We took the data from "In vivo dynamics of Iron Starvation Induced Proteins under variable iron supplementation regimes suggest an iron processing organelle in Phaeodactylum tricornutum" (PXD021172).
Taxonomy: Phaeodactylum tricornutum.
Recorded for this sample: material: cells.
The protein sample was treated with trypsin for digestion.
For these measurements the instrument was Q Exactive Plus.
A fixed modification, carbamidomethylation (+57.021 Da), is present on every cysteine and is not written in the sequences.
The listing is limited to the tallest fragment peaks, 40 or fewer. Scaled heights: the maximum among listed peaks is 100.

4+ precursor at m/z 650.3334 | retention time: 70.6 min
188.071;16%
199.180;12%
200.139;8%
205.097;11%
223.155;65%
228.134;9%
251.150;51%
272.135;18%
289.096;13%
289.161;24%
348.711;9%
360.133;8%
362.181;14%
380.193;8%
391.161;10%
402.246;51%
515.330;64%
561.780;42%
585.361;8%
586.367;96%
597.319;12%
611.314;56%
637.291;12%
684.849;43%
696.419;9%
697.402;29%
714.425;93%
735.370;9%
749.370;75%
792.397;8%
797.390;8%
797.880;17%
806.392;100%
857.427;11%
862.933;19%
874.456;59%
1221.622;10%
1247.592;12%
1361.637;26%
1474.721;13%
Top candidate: HIEQELTRDVFENLCQALINR
Confidence in the match: confident
Could also be: none
Modifications: only the fixed ones | Formula: C111H180N34O36S | Calculated mass: 2597.3020 Da | Share of listed intensity explained: 88% | Bonds covered: 14 of 20 | Protein match: Chaperone protein dnaK (dnaK, A0T0H7) | Position in protein: 290-310 | Organism: Phaeodactylum tricornutum
Interpreted peaks:
200.139 → int(NL-CO)
223.155 → a2
228.134 → int(NL)
251.150 → b2
272.135 → y2-NH3
289.096 → int(CQ)
289.161 → y2
360.133 → int(CQA)
362.181 → b3-H2O
380.193 → b3
391.161 → int(FEN)
402.246 → y3
515.330 → y4
561.780 → b9²⁺
586.367 → y5
611.314 → b10²⁺
637.291 → b5
684.849 → b11²⁺
697.402 → y6-NH3
714.425 → y6
749.370 → b12²⁺
797.390 → b13-H2O²⁺
797.880 → b13-NH3²⁺
806.392 → b13²⁺
857.427 → y7-NH3
862.933 → b14²⁺
874.456 → y7
1221.622 → b10